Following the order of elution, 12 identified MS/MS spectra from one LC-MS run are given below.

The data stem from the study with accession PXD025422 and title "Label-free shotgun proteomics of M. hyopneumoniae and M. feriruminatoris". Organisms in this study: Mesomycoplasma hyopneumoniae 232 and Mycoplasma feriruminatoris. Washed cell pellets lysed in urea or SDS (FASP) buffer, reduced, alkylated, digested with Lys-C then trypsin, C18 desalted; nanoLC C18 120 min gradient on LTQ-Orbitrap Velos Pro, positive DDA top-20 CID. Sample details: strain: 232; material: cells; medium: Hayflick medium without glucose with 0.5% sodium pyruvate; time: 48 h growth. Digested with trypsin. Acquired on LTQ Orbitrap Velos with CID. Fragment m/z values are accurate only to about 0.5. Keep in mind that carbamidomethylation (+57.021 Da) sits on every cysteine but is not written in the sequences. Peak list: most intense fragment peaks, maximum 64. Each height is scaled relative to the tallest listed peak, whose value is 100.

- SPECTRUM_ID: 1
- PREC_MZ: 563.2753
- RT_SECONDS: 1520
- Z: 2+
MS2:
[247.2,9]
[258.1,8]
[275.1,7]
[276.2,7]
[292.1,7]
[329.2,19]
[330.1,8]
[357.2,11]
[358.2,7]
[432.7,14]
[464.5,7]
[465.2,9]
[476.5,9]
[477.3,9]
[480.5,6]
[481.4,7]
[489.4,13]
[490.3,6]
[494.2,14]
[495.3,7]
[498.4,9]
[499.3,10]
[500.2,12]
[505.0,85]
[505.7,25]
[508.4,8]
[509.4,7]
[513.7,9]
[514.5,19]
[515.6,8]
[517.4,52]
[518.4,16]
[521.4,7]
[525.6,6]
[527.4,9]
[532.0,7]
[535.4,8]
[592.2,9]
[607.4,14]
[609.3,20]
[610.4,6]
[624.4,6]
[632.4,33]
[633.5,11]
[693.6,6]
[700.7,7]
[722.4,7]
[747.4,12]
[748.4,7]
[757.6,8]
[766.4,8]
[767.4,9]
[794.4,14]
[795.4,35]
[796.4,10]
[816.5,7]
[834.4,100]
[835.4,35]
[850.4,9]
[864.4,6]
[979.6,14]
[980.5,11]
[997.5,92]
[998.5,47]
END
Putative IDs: {"KYSDDLQEK": 0.99}
Chemical formula: C48H76N12O19 | Share of listed intensity explained: 51% | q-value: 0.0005 | From protein: Uncharacterized protein (mhp535, Q600C1)
Peak identities:
275.1,b2-NH3
276.2,y2
292.1,b2
494.2,b4
499.3,y4-H2O or y8++
517.4,y4
518.4,y4 iso1
592.2,b5-NH3
609.3,b5
610.4,b5 iso1
632.4,y5
633.5,y5 iso1
722.4,b6
747.4,y6
748.4,y6 iso1
816.5,y7-H2O
834.4,y7
835.4,y7 iso1
850.4,b7
979.6,b8
997.5,y8
998.5,y8 iso1

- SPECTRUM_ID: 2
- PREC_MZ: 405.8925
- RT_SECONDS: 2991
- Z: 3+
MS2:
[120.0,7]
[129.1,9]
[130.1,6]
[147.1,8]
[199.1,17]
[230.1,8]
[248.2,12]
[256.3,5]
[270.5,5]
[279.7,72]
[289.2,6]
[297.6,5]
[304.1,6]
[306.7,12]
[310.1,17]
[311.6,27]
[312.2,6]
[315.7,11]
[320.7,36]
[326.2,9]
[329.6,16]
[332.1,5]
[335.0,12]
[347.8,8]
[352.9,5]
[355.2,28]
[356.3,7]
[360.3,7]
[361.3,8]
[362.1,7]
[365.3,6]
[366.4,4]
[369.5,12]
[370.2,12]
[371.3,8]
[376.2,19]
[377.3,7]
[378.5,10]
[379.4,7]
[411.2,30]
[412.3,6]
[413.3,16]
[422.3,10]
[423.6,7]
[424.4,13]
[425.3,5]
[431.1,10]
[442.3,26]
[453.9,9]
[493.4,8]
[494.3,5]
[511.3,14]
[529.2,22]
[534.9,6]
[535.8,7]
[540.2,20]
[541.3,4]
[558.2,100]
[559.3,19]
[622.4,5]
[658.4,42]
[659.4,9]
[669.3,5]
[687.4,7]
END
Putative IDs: {"KIISSEFTYK": 0.99}
Chemical formula: C57H90N12O17 | Share of listed intensity explained: 60% | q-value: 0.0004 | From protein: P146 adhesin like-protein, p97 paralog (p146, Q5ZZM3)
Peak identities:
120.0,immonium F
129.1,y1-H2O
147.1,y1
279.7,y4++
310.1,y2
320.7,b6-H2O++
329.6,b6++
355.2,b3
356.3,b3 iso1
411.2,y3
412.3,y3 iso1
431.1,y7++
442.3,b4
453.9,b8++
511.3,b5-H2O
529.2,b5
540.2,y4-H2O
541.3,y4-H2O iso1
558.2,y4
559.3,y4 iso1
658.4,b6
659.4,b6 iso1
669.3,y5-H2O
687.4,y5

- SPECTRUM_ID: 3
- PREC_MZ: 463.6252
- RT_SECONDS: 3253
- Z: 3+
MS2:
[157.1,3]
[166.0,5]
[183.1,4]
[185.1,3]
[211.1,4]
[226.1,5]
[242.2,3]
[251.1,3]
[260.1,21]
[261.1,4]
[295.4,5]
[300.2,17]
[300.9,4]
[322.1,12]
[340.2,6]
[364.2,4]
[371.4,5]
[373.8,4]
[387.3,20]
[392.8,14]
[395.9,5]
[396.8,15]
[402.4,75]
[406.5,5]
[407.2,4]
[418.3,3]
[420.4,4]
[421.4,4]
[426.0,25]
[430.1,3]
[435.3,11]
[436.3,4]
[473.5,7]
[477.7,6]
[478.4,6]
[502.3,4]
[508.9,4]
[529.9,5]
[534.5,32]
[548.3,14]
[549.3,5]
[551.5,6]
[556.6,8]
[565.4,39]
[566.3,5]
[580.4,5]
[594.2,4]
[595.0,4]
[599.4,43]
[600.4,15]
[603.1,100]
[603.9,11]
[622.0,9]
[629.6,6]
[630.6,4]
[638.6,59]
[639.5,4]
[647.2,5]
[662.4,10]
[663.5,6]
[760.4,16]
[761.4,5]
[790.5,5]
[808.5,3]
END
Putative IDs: {"IAHLLNKPLELK": 0.99}
Chemical formula: C65H113N17O16 | Share of listed intensity explained: 70% | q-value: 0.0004 | From protein: Lppt protein (mhp384, Q600S0)
Peak identities:
157.1,a2
185.1,b2
242.2,y2-H2O
260.1,y2
300.2,y5++
322.1,b3
364.2,y6++
402.4,y10+++
421.4,y7++
426.0,y11+++
435.3,b4 or b8-H2O++
477.7,y8++
502.3,y4
534.5,y9++
548.3,b5
549.3,b5 iso1
556.6,b10-H2O++
565.4,b10++
599.4,y5
600.4,y5 iso1
603.1,y10++
622.0,b11++
638.6,y11++
662.4,b6
790.5,b7

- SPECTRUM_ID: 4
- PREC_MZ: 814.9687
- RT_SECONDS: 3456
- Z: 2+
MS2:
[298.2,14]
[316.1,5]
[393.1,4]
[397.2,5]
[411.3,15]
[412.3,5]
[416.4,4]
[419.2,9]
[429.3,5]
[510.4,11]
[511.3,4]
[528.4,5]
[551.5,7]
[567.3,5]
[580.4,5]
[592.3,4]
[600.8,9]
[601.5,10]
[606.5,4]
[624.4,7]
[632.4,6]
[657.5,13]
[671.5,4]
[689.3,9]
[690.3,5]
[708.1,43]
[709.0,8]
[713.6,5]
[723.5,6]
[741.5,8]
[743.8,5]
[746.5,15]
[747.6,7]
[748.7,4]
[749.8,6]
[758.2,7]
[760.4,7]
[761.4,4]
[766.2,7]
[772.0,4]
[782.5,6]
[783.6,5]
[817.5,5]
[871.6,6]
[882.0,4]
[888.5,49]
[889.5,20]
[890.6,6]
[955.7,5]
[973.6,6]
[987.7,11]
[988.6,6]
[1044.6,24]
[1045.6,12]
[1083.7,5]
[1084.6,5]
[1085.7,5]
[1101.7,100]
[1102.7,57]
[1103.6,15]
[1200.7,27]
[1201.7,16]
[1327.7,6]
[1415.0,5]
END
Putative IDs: {"TITLVGGVAANSEIRK": 0.99}
Chemical formula: C70H125N21O23 | Share of listed intensity explained: 74% | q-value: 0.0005 | From protein: tRNA N6-adenosine threonylcarbamoyltransferase (tsaD, Q5ZZQ1)
Peak identities:
298.2,b3-H2O
316.1,b3
411.3,b4-H2O
416.4,y3
429.3,b4
510.4,b5-H2O
511.3,b5-H2O iso1
551.5,y11++
567.3,b6-H2O
600.8,y12++
624.4,b7-H2O
632.4,y5
657.5,y13++
708.1,y14++
713.6,a8
723.5,b8-H2O
741.5,b8
746.5,y6
747.6,y6 iso1
817.5,y7
871.6,y8-NH3
888.5,y8
889.5,y8 iso1
987.7,y9
988.6,y9 iso1
1044.6,y10
1045.6,y10 iso1
1083.7,y11-H2O
1101.7,y11
1102.7,y11 iso1
1200.7,y12
1201.7,y12 iso1
1415.0,y14

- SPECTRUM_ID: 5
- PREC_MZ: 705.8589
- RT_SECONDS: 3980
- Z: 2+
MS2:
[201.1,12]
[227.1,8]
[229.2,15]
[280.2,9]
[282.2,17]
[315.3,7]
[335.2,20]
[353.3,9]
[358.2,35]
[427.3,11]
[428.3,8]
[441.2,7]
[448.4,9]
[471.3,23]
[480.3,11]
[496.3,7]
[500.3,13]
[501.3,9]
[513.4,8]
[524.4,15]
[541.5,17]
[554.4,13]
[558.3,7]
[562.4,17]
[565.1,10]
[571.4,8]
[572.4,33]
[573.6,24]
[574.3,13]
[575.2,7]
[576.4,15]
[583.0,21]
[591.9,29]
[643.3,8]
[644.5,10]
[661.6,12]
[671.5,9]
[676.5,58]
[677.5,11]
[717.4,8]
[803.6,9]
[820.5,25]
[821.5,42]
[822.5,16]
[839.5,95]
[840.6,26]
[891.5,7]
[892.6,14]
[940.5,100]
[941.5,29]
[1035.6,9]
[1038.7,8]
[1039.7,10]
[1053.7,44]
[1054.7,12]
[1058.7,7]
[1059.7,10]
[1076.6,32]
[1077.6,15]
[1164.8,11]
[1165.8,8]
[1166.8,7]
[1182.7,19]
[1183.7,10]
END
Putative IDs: {"DIELTYNNLSTK": 0.99}
Chemical formula: C61H99N15O23 | Share of listed intensity explained: 59% | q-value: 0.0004 | From protein: DUF1410 domain-containing protein (mhp446, Q600K9)
Peak identities:
201.1,a2
229.2,b2
335.2,y3
358.2,b3
448.4,y4
471.3,b4
554.4,b5-H2O
562.4,y5
572.4,b5
591.9,y10++
676.5,y6
677.5,y6 iso1
717.4,b6-H2O
839.5,y7
840.6,y7 iso1
940.5,y8
941.5,y8 iso1
1035.6,y9-H2O
1053.7,y9
1054.7,y9 iso1
1058.7,b9-H2O
1076.6,b9
1077.6,b9 iso1
1182.7,y10
1183.7,y10 iso1

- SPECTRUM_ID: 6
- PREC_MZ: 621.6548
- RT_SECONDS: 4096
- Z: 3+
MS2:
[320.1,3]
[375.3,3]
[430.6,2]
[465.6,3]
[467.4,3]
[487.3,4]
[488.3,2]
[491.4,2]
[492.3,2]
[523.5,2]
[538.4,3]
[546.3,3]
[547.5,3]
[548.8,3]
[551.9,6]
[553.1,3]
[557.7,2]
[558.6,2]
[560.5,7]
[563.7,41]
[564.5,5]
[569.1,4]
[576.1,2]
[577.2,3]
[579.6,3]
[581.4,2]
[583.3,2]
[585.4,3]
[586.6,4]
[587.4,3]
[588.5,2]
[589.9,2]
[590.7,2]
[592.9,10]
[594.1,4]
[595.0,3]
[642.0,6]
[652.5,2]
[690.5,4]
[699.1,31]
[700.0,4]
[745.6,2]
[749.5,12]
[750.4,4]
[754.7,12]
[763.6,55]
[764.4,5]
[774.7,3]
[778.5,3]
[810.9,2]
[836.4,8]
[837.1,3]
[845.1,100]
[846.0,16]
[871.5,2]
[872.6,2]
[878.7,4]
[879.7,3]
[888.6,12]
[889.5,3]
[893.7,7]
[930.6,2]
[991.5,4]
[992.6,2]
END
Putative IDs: {"SSYENYKLEFDLVKK": 0.99}
Chemical formula: C86H131N19O27 | Share of listed intensity explained: 61% | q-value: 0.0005 | From protein: P110 membrane protein (p110, Q600G1)
Peak identities:
563.7,y13+++
592.9,y14+++
699.1,y11++
749.5,y6
750.4,y6 iso1
754.7,y12-H2O++
763.6,y12++
845.1,y13++
888.6,y14++
991.5,y8
992.6,y8 iso1

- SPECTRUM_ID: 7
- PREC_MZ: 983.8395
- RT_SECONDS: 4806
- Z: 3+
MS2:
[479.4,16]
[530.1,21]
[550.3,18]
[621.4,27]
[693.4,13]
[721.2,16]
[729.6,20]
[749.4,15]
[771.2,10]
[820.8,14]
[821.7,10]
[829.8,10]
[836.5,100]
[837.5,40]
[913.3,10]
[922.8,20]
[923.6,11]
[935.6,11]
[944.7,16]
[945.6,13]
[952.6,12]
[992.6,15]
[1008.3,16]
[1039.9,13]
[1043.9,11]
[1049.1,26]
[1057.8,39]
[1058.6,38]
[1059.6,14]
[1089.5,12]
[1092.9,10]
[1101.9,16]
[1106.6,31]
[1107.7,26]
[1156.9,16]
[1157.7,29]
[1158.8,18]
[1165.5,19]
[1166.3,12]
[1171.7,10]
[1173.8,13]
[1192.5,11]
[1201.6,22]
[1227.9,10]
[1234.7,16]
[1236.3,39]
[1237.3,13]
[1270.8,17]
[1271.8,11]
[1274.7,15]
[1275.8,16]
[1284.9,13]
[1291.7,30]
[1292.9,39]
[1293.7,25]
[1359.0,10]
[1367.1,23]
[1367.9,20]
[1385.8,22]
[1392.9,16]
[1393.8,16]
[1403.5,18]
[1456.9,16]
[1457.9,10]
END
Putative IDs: {"VPNAPHESLLVIDATTGQNGVSQAANFAK": 0.99}
Chemical formula: C128H205N37O43 | Share of listed intensity explained: 58% | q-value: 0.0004 | From protein: Signal recognition particle receptor FtsY (ftsY, Q602E2)
Peak identities:
479.4,y4 or b5
530.1,b10++
550.3,y5
621.4,y6
693.4,b13++
749.4,y7
836.5,y8
837.5,y8 iso1
922.8,b18++
935.6,y9
992.6,y10
1008.3,b20++
1057.8,b21++
1106.6,y11
1107.7,y11 iso1
1157.7,b11
1158.8,b11 iso1
1234.7,y12
1236.3,y24++ or b25++
1270.8,b12
1271.8,b12 iso1
1291.7,y13
1292.9,b26++
1367.1,b27++
1385.8,b13
1392.9,y14
1393.8,y14 iso1
1456.9,b14
1457.9,b14 iso1

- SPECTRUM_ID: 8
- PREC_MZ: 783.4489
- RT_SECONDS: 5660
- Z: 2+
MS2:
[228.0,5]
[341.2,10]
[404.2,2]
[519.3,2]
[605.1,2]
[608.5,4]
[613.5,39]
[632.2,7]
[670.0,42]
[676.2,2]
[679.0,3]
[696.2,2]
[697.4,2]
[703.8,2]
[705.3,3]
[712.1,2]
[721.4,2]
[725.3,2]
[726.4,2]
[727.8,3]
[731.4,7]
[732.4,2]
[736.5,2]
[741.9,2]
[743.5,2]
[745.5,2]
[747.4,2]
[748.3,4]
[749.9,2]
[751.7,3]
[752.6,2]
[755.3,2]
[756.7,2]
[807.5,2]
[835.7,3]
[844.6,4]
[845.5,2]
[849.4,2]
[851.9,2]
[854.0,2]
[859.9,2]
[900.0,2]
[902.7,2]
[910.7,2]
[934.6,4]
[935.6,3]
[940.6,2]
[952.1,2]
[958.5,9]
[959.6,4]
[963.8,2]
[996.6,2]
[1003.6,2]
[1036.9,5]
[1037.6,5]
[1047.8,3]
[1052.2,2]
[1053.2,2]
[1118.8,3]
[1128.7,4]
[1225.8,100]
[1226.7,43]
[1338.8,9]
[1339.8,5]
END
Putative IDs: {"VQIPGLNLVLDQEK": 0.99}
Chemical formula: C70H120N18O22 | Share of listed intensity explained: 78% | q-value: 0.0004 | From protein: Acetate kinase (ackA, Q600F0)
Peak identities:
228.0,b2
341.2,b3
404.2,y3
519.3,y4
608.5,b6
613.5,y11++
632.2,y5
670.0,y12++
705.3,b7-NH3
731.4,y6
732.4,y6 iso1
807.5,a8
835.7,b8
844.6,y7
845.5,y7 iso1
934.6,b9
958.5,y8
959.6,y8 iso1
1047.8,b10
1128.7,y10
1225.8,y11
1226.7,y11 iso1
1338.8,y12
1339.8,y12 iso1

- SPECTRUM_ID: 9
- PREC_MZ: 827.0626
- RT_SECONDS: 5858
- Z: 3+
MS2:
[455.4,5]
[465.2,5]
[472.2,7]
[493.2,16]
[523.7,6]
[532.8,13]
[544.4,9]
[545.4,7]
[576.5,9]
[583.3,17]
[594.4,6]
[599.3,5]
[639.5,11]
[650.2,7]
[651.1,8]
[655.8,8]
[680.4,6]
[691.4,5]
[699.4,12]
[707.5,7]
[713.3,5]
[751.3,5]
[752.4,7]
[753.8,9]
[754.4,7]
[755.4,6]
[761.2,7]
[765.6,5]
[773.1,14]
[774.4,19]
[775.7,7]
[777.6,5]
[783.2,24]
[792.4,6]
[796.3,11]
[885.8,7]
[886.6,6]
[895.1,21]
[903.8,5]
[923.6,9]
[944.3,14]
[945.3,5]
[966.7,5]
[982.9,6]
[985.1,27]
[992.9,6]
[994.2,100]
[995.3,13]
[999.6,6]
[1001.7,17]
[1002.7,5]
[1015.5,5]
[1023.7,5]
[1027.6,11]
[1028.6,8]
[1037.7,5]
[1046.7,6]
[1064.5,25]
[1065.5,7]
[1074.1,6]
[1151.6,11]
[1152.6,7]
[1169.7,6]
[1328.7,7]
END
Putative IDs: {"[-17.0265]-QFFSPTPNLAEISPESTSETSAR": 0.90}
Chemical formula: C108H163N27O40 | Share of listed intensity explained: 43% | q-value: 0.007 | From protein: DUF1410 domain-containing protein (mhp446, Q600K9)
Peak identities:
493.2,b4
532.8,y10++
576.5,y11++
691.4,b6
699.4,b13-H2O++
751.3,y7
895.1,y17++
985.1,y19-H2O++
994.2,y19++
1015.5,b9
1023.7,b19++
1037.7,y20++
1064.5,y10
1065.5,y10 iso1
1074.1,b20++
1151.6,y11
1152.6,y11 iso1
1328.7,b12

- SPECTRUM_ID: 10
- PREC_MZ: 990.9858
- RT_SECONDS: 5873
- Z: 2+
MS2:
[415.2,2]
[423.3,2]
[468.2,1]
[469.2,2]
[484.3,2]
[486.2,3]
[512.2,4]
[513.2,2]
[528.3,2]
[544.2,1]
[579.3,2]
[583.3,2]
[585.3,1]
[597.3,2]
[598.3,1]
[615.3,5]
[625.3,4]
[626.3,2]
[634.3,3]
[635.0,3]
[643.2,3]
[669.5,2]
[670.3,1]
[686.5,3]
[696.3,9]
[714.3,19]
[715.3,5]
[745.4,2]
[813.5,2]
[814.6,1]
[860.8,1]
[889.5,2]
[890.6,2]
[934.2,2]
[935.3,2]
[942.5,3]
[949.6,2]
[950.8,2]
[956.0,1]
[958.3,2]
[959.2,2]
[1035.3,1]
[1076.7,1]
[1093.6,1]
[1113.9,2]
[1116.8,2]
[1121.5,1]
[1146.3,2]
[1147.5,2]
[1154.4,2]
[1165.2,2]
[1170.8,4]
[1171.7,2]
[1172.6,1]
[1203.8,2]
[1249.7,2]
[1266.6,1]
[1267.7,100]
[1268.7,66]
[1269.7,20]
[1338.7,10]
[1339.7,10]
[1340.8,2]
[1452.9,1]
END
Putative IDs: {"EVADDLAPPMESFGVYLK": 0.90}
Chemical formula: C90H137N19O29S | Share of listed intensity explained: 74% | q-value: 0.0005 | From protein: Cof-type HAD-IIB family hydrolase (mhp103, Q601U8)
Peak identities:
423.3,y3
512.2,b5-H2O
513.2,b5-H2O iso1
615.3,a6
625.3,b6-H2O
626.3,b6-H2O iso1
634.3,y11++
643.2,b6
686.5,a7
696.3,b7-H2O
714.3,b7
715.3,b7 iso1
813.5,y7
814.6,y7 iso1
942.5,y8
1170.8,y10
1171.7,y10 iso1
1267.7,y11
1268.7,y11 iso1
1338.7,y12
1339.7,y12 iso1

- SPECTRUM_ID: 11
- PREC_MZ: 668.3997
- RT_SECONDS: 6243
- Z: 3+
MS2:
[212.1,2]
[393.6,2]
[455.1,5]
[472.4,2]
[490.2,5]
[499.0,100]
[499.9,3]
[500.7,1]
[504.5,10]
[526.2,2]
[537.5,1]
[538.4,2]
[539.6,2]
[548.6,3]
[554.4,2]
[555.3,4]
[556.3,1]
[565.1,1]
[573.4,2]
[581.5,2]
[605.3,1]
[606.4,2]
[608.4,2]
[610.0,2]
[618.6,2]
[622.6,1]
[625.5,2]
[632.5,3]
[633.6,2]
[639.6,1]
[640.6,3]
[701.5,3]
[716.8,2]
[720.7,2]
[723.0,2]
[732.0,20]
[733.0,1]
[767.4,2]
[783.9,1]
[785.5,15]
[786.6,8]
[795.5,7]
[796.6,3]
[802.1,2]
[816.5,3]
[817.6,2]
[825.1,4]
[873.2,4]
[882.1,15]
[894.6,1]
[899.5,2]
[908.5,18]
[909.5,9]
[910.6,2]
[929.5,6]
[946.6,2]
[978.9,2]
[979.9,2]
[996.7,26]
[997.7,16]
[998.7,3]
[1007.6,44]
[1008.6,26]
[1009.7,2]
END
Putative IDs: {"IPQELDVLVPNPTTILIK": 0.90}
Chemical formula: C93H159N21O27 | Share of listed intensity explained: 66% | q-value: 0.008 | From protein: 50S ribosomal protein L6 (rpl6, Q601J9)
Peak identities:
499.0,y9++
504.5,b9++
548.6,y10++
785.5,y7
786.6,y7 iso1
795.5,b7
796.6,b7 iso1
908.5,b8
909.5,b8 iso1
996.7,y9
997.7,y9 iso1
1007.6,b9
1008.6,b9 iso1

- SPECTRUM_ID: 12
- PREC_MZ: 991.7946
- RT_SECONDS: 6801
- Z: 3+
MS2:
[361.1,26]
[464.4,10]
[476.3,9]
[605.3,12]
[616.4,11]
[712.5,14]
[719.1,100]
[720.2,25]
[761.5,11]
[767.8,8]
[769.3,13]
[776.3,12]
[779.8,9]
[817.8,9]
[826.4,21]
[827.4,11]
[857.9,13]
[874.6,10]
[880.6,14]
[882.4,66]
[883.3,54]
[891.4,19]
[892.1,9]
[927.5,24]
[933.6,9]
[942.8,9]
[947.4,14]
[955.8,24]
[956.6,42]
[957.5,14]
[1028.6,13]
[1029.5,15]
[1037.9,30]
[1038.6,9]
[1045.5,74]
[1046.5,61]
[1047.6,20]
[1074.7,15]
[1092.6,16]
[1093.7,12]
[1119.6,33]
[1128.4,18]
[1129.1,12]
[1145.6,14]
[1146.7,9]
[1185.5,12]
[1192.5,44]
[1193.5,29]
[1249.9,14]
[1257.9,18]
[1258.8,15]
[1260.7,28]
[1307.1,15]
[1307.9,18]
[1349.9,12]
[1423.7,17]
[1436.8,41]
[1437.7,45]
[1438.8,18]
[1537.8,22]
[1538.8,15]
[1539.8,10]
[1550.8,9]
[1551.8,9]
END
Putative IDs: {"RLMNTPITFADYNPFFYYNEDWR": 0.99}
Chemical formula: C140H189N33O38S | Share of listed intensity explained: 48% | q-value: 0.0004 | From protein: Uncharacterized protein (mhp493, Q600G2)
Peak identities:
361.1,y2
464.4,b8++
476.3,y3
605.3,y4
616.4,b5
712.5,b12++
769.3,b13++
776.3,y11++
817.8,b14++
826.4,b7
827.4,b7 iso1
882.4,y6
891.4,b15++
927.5,b8
1045.5,y7
1074.7,y16++ or b9
1145.6,b10
1146.7,b10 iso1
1185.5,b19++
1192.5,y8
1193.5,y8 iso1
1249.9,b20++
1260.7,b11
1307.1,b21++
1423.7,b12
1436.8,y10
1437.7,y10 iso1
1537.8,b13
1538.8,b13 iso1